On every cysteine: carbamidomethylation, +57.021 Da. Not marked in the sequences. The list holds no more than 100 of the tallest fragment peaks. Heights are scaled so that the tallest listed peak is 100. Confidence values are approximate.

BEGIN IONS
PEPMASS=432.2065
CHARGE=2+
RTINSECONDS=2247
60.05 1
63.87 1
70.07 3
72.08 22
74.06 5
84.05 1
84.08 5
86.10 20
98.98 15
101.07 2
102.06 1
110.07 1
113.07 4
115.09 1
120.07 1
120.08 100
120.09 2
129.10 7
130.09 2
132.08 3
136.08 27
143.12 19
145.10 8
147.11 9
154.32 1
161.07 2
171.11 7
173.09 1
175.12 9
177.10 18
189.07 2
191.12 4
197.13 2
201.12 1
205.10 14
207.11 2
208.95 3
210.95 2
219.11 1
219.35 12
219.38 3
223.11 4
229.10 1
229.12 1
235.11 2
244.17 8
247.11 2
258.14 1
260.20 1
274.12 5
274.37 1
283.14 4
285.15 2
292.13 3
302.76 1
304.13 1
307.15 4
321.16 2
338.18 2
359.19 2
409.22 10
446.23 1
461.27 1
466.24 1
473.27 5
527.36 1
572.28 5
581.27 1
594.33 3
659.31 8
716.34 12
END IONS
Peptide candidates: {"FGSYAYR": "99%"}
Modifications: none
Theoretical neutral mass: 862.3974 Da
Cleavages seen: 6 of 6
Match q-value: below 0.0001
Neutral mass: 862.398 Da
Order not shown by the fragments: none
Ions assigned: 120.08: imm F, 136.08: imm Y, 177.10: a2, 205.10: b2, 716.34: y6, 409.22: y3, 175.12: y1, 659.31: y5, 572.28: y4, 274.12: b3-H2O, 292.13: b3, 321.16: y2-NH3, 338.18: y2, 207.11: int. YA-CO, 235.11: int. YA, 60.05: imm S

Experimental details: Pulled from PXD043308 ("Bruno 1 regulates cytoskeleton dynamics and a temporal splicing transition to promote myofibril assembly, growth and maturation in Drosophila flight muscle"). Sample: Drosophila melanogaster. Digested with trypsin. Fragment spectra were generated by HCD and measured on Q Exactive HF.